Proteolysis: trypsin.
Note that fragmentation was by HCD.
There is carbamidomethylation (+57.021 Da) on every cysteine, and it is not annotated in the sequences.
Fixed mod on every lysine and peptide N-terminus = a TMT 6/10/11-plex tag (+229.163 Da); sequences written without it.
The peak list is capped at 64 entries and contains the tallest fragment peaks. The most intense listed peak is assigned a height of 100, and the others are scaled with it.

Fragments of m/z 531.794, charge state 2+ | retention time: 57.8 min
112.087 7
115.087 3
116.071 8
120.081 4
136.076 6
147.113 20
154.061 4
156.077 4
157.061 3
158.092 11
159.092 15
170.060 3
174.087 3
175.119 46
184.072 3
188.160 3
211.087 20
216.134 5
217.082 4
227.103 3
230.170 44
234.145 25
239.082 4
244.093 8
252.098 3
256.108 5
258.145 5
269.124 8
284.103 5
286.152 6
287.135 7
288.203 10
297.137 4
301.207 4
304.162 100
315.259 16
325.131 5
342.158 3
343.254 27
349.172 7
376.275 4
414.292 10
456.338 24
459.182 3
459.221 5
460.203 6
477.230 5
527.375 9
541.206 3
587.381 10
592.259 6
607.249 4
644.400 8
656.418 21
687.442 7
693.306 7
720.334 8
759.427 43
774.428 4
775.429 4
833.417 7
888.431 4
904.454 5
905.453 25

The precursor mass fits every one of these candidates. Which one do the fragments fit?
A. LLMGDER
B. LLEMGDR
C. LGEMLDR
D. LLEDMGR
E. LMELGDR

Answer: A
The matched b and y ions number 9 for A, 5 for B, 3 for C, 5 for D and 3 for E.

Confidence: secure
Fragment matches: 112.087 (immonium R-NH3), 158.092 (y1-NH3), 175.119 (y1), 230.170 (tag ion), 286.152 (y2-H2O), 287.135 (y2-NH3), 304.162 (y2), 315.259 (a1), 343.254 (b1), 456.338 (b2), 459.182 (y4-NH3), 587.381 (b3), 607.249 (y5), 644.400 (b4), 720.334 (y6), 759.427 (b5)